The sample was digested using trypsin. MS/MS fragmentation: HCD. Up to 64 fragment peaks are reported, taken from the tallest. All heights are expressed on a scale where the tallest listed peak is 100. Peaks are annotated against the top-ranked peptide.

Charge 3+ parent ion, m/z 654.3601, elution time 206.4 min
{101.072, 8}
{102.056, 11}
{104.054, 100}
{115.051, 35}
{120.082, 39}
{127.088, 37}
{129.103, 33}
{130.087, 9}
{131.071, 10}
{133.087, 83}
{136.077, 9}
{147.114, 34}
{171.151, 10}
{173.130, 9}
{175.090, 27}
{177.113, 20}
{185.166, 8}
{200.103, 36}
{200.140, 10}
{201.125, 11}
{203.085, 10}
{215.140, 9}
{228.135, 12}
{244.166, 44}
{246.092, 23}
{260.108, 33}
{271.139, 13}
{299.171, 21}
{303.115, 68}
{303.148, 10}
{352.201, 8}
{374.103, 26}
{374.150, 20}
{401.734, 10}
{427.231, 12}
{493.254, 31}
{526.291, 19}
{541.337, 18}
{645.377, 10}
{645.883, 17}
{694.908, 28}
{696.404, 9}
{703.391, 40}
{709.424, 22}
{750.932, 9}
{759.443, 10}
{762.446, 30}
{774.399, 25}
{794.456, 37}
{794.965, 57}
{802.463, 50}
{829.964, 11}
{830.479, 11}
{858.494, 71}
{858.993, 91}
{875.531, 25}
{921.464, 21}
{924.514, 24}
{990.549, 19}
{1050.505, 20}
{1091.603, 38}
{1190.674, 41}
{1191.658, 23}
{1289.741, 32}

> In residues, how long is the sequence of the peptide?
19 residues long.

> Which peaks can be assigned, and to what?
147.114	y1
762.446	y7
875.531	y8
990.549	y9
1091.603	y10
1190.674	y11
1289.741	y12
645.377	y12(2+)
694.908	y13(2+)
794.456	y15(2+)
829.964	y16(2+)
858.494	y17(2+)
115.051	b1
246.092	b2
303.115	b3
374.150	b4
129.103	y1-18
130.087	y1-17
200.103	GAA internal
260.108	MGA internal
271.139	AAQ internal
299.171	AQV internal
101.072	immonium Q
104.054	immonium M
794.965	y15(2+) M+1
858.993	y17(2+) M+1

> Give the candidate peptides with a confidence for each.
1. (+43.01)-AMGAAQVVVTDLSATRLSK | confident

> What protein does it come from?
Sorbitol dehydrogenase (SORD, Q00796), residues 194 to 212.

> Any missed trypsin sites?
Missed cleavages: 1; C-terminal to R16.